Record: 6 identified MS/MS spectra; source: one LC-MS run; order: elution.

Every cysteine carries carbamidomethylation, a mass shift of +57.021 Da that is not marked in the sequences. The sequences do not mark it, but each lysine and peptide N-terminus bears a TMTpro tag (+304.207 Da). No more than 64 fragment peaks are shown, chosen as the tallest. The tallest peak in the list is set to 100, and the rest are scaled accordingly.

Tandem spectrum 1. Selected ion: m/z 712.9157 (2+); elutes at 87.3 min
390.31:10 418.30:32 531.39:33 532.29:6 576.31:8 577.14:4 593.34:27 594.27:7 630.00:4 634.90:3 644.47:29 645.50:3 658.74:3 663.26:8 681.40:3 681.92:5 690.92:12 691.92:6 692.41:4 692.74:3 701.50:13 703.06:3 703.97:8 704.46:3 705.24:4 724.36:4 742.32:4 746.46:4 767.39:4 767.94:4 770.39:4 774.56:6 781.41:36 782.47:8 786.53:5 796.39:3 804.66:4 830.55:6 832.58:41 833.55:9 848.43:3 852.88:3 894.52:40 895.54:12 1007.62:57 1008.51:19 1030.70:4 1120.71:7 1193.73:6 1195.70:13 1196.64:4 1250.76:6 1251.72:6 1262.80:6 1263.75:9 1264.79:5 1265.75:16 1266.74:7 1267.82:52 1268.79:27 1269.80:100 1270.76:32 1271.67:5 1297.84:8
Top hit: LILGMPTYGR (confidence 99%)
Intensity explained: 52%; Neutral mass: 1423.817 Da
Peak identities: 390.31 is a1 | 418.30 is b1 | 531.39 is b2 | 532.29 is b2 isotope | 576.31 is y5-NH3 | 577.14 is y5-NH3 isotope | 593.34 is y5 | 594.27 is y5 isotope | 644.47 is b3 | 645.50 is b3 isotope | 701.50 is b4 | 703.97 is p-H2O 2+ | 724.36 is y6 | 781.41 is y7 | 782.47 is y7 isotope | 832.58 is b5 | 833.55 is b5 isotope | 894.52 is y8 | 895.54 is y8 isotope | 1007.62 is y9 | 1008.51 is y9 isotope | 1030.70 is b7 | 1193.73 is b8 | 1250.76 is b9 | 1251.72 is b9 isotope

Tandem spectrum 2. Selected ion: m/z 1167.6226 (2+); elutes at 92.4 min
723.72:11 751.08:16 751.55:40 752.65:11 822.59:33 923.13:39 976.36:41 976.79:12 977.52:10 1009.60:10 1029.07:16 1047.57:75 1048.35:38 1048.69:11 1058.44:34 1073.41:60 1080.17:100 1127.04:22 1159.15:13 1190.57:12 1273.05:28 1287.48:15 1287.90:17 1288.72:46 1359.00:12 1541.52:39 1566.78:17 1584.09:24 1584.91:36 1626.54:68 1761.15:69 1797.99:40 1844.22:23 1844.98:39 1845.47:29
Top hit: WPYPQAPSGPTFYSK (confidence 90%)
Intensity explained: 30%; Neutral mass: 2333.231 Da
Peak identities: 723.72 is a3 | 751.55 is b3 | 752.65 is b3 isotope | 976.36 is b5 | 1047.57 is b6 | 1190.57 is y8 | 1287.90 is y9 | 1288.72 is b9 | 1359.00 is y10 | 1566.78 is y12-NH3 | 1584.09 is y12 | 1844.22 is y14

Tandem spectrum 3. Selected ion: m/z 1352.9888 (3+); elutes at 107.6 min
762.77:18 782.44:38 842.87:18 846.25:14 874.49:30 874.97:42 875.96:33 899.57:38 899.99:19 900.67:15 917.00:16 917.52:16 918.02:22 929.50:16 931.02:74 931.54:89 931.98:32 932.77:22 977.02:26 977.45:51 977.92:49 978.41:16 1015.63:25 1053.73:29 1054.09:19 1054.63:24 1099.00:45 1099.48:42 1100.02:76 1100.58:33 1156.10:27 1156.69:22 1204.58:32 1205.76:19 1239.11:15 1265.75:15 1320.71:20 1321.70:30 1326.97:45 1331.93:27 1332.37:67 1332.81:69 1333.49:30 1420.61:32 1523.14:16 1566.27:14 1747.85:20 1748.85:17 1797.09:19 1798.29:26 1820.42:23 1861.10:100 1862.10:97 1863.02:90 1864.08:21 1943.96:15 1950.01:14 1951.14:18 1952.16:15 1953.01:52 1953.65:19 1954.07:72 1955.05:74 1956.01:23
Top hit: DYKPTCM[Oxidation]LNIPFPCNFDDFQFCGNK (confidence 90%)
Intensity explained: 28%; Neutral mass: 4055.945 Da
Peak identities: 782.44 is y4 | 874.49 is b9 2+ | 929.50 is y5 | 931.02 is b10 2+ | 977.02 is y13 2+ | 1015.63 is b3 | 1099.00 is y15 2+ | 1204.58 is y7 | 1205.76 is y7 isotope | 1239.11 is b15 2+ | 1747.85 is b9 | 1748.85 is b9 isotope | 1861.10 is b10 | 1862.10 is b10 isotope | 1953.01 is y13

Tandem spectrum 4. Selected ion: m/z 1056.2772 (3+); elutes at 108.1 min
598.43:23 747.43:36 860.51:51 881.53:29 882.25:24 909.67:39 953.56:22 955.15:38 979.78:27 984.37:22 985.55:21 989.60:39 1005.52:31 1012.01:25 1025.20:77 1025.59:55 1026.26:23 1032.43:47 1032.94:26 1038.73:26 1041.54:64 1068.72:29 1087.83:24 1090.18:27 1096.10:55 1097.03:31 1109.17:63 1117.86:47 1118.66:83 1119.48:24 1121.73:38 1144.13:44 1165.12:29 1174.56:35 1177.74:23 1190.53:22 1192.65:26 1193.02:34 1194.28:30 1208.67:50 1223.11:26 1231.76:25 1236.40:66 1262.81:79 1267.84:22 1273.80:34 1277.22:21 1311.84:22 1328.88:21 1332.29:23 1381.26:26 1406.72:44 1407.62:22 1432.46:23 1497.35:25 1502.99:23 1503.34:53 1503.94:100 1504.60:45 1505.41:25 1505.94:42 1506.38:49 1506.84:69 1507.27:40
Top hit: TVELIEEPIKGSPGLSFYFK (confidence 99%)
Intensity explained: 26%; Neutral mass: 3165.810 Da
Peak identities: 598.43 is y2 | 747.43 is b4 | 860.51 is b5 | 881.53 is b10 2+ | 909.67 is b11 2+ | 953.56 is b12 2+ | 989.60 is b6 | 1025.20 is y13 2+ | 1118.66 is b7 | 1119.48 is b7 isotope | 1262.81 is y8 | 1328.88 is b9 | 1381.26 is y19 2+ | 1406.72 is y10 | 1407.62 is y10 isotope

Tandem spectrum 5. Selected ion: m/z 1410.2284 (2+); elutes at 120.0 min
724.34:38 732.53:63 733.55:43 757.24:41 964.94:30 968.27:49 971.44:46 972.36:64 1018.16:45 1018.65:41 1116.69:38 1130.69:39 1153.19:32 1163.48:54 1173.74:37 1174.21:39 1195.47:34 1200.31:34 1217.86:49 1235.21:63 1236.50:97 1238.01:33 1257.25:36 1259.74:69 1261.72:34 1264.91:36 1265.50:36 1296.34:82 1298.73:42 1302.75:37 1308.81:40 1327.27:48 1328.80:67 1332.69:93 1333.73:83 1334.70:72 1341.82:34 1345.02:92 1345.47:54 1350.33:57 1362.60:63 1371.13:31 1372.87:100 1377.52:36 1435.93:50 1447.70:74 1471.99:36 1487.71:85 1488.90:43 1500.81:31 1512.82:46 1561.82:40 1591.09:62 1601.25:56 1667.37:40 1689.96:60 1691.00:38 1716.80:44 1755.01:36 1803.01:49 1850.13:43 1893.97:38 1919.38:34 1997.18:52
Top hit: LQADWVLEIDTFLSQTPYGYR (confidence 90%)
Intensity explained: 22%; Neutral mass: 2818.442 Da
Peak identities: 732.53 is b4 | 971.44 is y8 | 1130.69 is b7 | 1259.74 is b8 | 1332.69 is y11 | 1333.73 is y11 isotope | 1372.87 is b9 | 1447.70 is y12 | 1689.96 is y14 | 1691.00 is y14 isotope | 1803.01 is y15

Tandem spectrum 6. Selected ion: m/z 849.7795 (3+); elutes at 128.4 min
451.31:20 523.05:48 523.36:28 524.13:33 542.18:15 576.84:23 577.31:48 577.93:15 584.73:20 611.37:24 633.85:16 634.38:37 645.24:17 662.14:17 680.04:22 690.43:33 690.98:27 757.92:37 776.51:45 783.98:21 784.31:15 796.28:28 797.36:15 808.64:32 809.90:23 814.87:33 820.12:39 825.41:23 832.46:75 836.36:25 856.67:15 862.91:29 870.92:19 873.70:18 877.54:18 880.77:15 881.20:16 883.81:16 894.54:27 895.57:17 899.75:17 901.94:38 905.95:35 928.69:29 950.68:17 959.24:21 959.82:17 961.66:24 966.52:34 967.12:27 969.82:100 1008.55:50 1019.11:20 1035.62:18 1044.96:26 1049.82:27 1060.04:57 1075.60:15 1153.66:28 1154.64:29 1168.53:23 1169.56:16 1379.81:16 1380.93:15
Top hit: SEENILYLLCNPWCK (confidence 90%)
Intensity explained: 22%; Neutral mass: 2546.317 Da
Peak identities: 451.31 is y1 | 577.31 is b7 2+ | 611.37 is y2 | 633.85 is b8 2+ | 690.43 is b9 2+ | 836.36 is y10 2+ | 877.54 is b5 | 894.54 is y4 | 895.57 is y4 isotope | 1008.55 is y5 | 1153.66 is b7 | 1168.53 is y6 | 1169.56 is y6 isotope | 1379.81 is b9 | 1380.93 is b9 isotope

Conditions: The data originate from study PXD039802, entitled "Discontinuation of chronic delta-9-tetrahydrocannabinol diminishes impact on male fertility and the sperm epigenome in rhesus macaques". The specimen is from Macaca mulatta. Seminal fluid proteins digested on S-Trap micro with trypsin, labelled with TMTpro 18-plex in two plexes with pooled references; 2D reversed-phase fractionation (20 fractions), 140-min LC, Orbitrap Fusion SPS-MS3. Experimental condition: run type: fraction series; material: seminal fluid; mixed conditions: pre-THC, moderate THC, heavy THC and post-discontinuation samples plus pooled reference. Enzyme: trypsin. Spectra were acquired on Orbitrap Fusion. Low-resolution MS/MS; allow 0.5 m/z on fragment masses.